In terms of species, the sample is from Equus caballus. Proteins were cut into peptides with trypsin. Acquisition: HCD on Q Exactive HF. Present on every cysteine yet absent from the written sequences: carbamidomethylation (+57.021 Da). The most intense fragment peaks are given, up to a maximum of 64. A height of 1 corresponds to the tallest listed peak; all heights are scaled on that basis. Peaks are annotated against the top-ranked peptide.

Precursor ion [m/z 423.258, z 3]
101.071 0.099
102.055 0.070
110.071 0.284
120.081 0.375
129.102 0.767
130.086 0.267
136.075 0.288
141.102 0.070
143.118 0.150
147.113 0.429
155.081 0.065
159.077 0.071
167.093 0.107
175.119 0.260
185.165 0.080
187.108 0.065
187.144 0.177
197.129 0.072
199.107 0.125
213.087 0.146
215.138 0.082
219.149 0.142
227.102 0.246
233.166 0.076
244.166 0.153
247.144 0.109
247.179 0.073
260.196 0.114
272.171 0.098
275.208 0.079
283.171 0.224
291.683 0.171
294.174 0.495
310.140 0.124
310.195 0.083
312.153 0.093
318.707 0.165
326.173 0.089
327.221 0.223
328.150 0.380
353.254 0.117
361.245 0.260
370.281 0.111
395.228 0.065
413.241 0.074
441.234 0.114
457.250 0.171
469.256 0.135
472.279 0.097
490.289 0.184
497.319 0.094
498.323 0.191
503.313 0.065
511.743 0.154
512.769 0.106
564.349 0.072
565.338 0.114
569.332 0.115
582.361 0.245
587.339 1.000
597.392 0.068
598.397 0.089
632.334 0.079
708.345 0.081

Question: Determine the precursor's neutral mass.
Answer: 1266.752 Da, i.e. (m/z − 1.00728) × 3.

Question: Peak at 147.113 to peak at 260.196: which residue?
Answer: The gap amounts to 113.083; the matching residue is leucine or isoleucine (L/I) at residue mass 113.084.

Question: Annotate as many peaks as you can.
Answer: immonium E 102.06, b2(2+) 129.10, y1-17 130.09, y1 147.11, int TL-28 187.14, int VP 197.13, int PE-28 199.11, int PD 213.09, int TL 215.14, int PE 227.10, y2 260.20, b5-17(2+) 283.17, b5(2+) 291.68, y5(2+) 294.17, int PET-18 310.14, int PDV 312.15, int LPD 326.17, int PET 328.15, b3-17 353.25, y3 361.25, b3 370.28, y8-17(2+) 441.23, y4-18 472.28, y4 490.29, b5-18 564.35, b5-17 565.34, y5-18 569.33, b5 582.36, y5 587.34

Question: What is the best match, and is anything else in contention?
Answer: KKLPDVPETLK (prob. 0.99)

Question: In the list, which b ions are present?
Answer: b2, b3 and b5.

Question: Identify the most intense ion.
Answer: Peak m/z 587.339 -> y5: the last 5 residues (PETLK), charge 1+.

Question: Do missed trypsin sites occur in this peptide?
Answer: 2 missed, following K1 and K2.

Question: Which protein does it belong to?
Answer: Large ribosomal subunit protein uL30 (RPL7, A0A3Q2IA43), residues 22 to 32.